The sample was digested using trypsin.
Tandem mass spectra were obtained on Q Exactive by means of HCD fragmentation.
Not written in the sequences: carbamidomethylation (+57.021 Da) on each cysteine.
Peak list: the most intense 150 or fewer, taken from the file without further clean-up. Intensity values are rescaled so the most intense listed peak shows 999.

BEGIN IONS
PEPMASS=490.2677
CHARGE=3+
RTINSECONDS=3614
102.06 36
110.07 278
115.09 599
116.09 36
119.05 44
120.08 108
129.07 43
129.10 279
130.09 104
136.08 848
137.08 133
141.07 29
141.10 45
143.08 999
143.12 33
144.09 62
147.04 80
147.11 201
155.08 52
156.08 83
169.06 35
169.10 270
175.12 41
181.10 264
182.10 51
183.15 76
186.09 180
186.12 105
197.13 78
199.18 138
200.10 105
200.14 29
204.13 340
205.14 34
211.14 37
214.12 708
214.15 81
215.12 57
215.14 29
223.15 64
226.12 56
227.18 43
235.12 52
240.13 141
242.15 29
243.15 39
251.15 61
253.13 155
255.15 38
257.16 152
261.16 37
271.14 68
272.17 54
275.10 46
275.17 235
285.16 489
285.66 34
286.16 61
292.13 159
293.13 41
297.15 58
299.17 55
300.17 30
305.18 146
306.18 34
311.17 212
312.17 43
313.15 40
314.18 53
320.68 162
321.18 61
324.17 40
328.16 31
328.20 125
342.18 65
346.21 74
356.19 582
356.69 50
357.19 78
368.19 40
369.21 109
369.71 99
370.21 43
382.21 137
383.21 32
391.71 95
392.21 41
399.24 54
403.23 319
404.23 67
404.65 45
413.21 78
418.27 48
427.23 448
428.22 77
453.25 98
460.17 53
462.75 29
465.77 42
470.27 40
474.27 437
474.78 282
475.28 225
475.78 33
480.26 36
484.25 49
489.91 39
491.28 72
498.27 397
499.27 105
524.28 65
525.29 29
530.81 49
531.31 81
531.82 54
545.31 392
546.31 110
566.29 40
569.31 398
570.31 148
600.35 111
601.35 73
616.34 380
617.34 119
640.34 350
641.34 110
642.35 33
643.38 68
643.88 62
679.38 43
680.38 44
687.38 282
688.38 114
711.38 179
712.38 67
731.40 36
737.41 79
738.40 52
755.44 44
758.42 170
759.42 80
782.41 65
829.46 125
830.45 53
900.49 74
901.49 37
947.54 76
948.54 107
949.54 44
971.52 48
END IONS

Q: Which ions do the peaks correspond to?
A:
147.11: y_1+ +K
204.13: y_2+ +G
275.17: y_3+ +A
346.21: y_4+ +A
403.23: y_5+ +G
474.27: y_6+ +A
545.31: y_7+ +A
616.34: y_8+ +A
687.38: y_9+ +A
758.42: y_10+ +A
829.46: y_11+ +A
900.49: y_12+ +A
971.52: y_13+ +A
143.08: b_2+ +AA
214.12: b_3+ +A
285.16: b_4+ +A
356.19: b_5+ +A
427.23: b_6+ +A
498.27: b_7+ +A
569.31: b_8+ +A
640.34: b_9+ +A
711.38: b_10+ +A
782.41: b_11+ +A
129.10: y_1-H2O+
130.09: y_1-NH3+
257.16: y_3-H2O+
328.20: y_4-H2O+
480.26: b_7-H2O+
115.09: a_2+
186.12: a_3+
399.24: a_6+
470.27: a_7+
129.07: internal AG
200.10: internal AAG
271.14: internal AAAG
116.09: a_2+ 13C
144.09: b_2+ 13C
205.14: y_2+ 13C
215.12: b_3+ 13C
286.16: b_4+ 13C
357.19: b_5+ 13C
404.23: y_5+ 13C
475.28: y_6+ 13C
499.27: b_7+ 13C
546.31: y_7+ 13C
570.31: b_8+ 13C
617.34: y_8+ 13C
641.34: b_9+ 13C
688.38: y_9+ 13C
712.38: b_10+ 13C
759.42: y_10+ 13C
901.49: y_12+ 13C

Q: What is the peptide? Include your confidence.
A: AAAAAAAAAAAAAAAGAAGK
Assignment confidence: very strong, 99%

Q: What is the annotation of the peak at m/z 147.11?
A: The annotation at m/z 147.11 is y_1+, which stands for the last residue (K), charge 1+.

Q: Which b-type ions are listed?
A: b2, b3, b4, b5, b6, b7, b8, b9, b10 and b11.

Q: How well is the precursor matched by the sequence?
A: Using the theoretical m/z of 490.2671, one obtains an error of +1.3 ppm.